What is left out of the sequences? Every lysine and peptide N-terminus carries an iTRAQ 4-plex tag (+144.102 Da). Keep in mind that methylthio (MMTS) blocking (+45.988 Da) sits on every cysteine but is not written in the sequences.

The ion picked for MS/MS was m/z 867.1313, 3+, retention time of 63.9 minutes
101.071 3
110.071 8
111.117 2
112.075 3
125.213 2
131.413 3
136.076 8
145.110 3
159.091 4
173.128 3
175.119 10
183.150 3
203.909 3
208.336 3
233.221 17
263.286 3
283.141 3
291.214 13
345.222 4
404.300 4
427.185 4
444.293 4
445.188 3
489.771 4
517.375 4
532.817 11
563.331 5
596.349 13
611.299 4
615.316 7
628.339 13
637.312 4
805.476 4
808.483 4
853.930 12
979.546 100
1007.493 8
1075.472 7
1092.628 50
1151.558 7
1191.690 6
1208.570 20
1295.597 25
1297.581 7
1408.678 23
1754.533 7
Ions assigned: [(175.12, "y1 +R"), (628.34, "y6"), (1007.49, "y9 +TMF"), (1151.56, "y11 +GS"), (1208.57, "y12 +G"), (1295.60, "y13 +S"), (1408.68, "y14 +L"), (808.48, "b4"), (979.55, "b6 +GN"), (1092.63, "b7 +I"), (1191.69, "b8 +V"), (596.35, "b8²⁺"), (136.08, "immonium Y"), (145.11, "tag ion")]
Putative peptide: KDLYGNIVLSGGSTMFPGIADR
Estimated probability: 90%
Mods: only the fixed ones
Calculated monoisotopic mass: 2598.3719 Da
Explained intensity: 63%
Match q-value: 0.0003

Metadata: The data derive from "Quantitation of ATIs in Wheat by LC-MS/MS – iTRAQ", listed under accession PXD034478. Organisms in this study: Triticum aestivum and Triticum turgidum subsp. durum. Conditions of this sample: material: wholemeal flour (grain); extract: total extractable protein (50% 1-propanol, Tris-HCl, DTT), tryptic peptides; itraq mix: control cultivar (114, 116) and ATI-silenced line (115, 117). Proteolytic enzyme: trypsin. The mass spectrometer was Q Exactive HF.